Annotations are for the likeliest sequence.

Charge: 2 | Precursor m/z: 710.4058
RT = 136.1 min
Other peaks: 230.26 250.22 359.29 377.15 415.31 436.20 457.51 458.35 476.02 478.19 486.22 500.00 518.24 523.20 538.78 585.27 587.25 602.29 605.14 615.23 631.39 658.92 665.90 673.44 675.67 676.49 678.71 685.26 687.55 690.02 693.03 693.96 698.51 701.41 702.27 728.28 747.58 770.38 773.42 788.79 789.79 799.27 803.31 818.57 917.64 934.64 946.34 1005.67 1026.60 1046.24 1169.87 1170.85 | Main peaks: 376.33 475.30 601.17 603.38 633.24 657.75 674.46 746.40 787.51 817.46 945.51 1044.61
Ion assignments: 359.29 y1-NH3, 376.33 y1, 377.15 y1+i, 415.31 b4, 458.35 y2-NH3, 475.30 y2, 486.22 b5, 603.38 y3, 615.23 b6-H2O, 633.24 b6, 674.46 y4, 701.41 prec-H2O²⁺, 746.40 b7, 747.58 b7+i, 787.51 y5, 817.46 b8, 818.57 b8+i, 917.64 y6-NH3, 934.64 y6, 945.51 b9, 946.34 b9+i, 1005.67 y7, 1026.60 b10-H2O, 1044.61 b10
Top hit: DDIAAFIAQVK(tmt)
Conf.: 0.99
PTMs: a TMT 6/10/11-plex tag on K11
Precursor mass error: -0.1 ppm
Backbone bonds with an ion: 7 of 10
Protein: Cobalamin synthesis protein P47K (PAPYR_6463, A0ABQ8UME8)
Residues: 992-1002
Species: Paratrimastix pyriformis
Neutral mass: 1418.797 Da

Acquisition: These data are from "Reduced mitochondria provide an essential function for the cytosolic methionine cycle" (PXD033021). Taxonomy: Paratrimastix pyriformis. The sample: material: cells; tmt channels: differential centrifugation subcellular fractions (LOPIT). enzyme=trypsin. Acquired on Orbitrap Fusion with CID. Low-resolution MS/MS; allow 0.5 m/z on fragment masses.